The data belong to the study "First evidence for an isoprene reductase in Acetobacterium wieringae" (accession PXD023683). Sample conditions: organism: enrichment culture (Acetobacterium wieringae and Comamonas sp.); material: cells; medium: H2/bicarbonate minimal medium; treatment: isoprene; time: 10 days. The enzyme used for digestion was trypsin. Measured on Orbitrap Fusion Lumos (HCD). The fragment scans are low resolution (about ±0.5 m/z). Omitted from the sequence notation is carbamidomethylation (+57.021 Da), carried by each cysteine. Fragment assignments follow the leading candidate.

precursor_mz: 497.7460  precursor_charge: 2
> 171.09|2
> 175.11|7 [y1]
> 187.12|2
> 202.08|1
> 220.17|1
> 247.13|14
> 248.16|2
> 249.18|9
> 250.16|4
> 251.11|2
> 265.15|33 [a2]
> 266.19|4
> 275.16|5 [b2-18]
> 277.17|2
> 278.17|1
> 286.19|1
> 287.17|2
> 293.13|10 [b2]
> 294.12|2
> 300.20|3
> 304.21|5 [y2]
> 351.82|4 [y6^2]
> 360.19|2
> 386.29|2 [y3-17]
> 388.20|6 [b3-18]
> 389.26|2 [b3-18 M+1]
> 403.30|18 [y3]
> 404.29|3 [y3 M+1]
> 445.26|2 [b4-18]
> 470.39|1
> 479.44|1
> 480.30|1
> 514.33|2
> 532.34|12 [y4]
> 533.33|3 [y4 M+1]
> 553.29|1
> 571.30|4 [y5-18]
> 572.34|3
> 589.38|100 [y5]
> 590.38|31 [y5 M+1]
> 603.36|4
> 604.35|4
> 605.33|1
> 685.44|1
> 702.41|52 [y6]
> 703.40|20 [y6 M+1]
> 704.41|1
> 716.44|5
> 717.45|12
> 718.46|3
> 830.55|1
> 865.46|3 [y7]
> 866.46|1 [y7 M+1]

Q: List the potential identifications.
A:
#1 EYLGEVER, 99%

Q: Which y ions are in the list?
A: y1, y2, y3, y4, y5, y6 and y7.